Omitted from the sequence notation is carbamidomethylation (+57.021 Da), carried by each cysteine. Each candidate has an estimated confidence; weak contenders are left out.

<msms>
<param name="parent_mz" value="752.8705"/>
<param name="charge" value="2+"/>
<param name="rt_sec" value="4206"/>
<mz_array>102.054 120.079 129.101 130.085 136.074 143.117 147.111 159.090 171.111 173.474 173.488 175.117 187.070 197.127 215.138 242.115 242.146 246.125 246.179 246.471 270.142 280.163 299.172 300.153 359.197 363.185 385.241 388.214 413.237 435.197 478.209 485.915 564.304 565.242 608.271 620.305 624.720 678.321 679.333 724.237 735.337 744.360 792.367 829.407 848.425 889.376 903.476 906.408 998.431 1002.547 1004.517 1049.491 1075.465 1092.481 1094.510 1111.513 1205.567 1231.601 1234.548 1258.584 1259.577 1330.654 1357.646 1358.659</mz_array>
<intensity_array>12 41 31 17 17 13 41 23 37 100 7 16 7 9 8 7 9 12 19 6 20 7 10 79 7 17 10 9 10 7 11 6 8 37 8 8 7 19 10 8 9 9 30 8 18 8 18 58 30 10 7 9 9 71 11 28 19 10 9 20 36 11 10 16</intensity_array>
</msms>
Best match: LGELWNNLSDSEK
ID confidence: almost certain
Modifications: none
Chemical formula: C65H101N17O24
Calculated mass: 1503.7205 Da
Explained intensity: 47%
Bond coverage: 10 of 12
Order not fixed by the main ion series: L1-G2, S11-E12
Matched peaks: 147.111 y1; 363.185 y3; 478.209 y4; 565.242 y5; 678.321 y6; 792.367 y7; 906.408 y8; 1092.481 y9; 1205.567 y10; 171.111 b2; 300.153 b3; 413.237 b4; 129.101 y1-18; 130.085 y1-17; 889.376 y8-17; 1075.465 y9-17; 143.117 a2; 385.241 a4; 187.070 int. GE; 102.054 imm(E); 159.090 imm(W)

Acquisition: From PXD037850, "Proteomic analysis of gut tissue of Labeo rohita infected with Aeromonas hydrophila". Taxon: Labeo rohita. Conditions of this sample: material: intestine tissue; treatment: vehicle (PBS injection); time: 48 hours post infection. The sample was digested using trypsin. The measurements used Orbitrap Fusion as the mass spectrometer and HCD for fragmentation.